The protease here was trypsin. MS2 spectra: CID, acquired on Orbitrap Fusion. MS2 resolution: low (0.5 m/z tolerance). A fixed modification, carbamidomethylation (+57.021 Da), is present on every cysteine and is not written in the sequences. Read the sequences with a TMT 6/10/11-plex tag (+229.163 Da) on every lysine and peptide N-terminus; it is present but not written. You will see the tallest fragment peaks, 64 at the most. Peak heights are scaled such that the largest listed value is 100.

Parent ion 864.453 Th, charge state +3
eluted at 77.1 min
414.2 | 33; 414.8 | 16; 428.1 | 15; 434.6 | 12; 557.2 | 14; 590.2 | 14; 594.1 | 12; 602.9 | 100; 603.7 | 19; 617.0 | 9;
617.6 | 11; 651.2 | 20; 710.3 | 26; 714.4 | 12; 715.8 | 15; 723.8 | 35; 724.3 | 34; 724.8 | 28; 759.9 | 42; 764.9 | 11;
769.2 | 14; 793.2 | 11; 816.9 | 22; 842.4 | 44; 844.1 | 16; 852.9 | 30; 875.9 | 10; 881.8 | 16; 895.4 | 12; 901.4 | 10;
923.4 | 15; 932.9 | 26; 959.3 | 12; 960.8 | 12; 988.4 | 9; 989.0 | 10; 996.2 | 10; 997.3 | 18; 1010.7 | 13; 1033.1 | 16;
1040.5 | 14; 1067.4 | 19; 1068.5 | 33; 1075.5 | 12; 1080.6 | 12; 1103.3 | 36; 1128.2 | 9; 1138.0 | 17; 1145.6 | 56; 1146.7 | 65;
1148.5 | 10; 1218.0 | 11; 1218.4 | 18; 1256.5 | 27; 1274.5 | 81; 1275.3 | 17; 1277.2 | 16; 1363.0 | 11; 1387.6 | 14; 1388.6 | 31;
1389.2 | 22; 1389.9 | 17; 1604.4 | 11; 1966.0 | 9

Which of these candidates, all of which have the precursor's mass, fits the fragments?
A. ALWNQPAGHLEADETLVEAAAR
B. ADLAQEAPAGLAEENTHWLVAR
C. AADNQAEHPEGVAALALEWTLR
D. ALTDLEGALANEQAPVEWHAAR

A fits best.

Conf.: secure
Identified fragments:
602.9  b_9++
1274.5  y_12
1145.6  y_11
842.4  b_5
759.9  b_12++
723.8  b_11++
414.2  b_2
1256.5  y_12-H2O
816.9  b_13++
1067.4  b_8
1275.3  y_12 isotope
1138.0  b_19++
881.8  b_14++
1387.6  y_13
1080.6  y_20-H2O++
714.4  b_4
875.9  y_17++
988.4  b_16++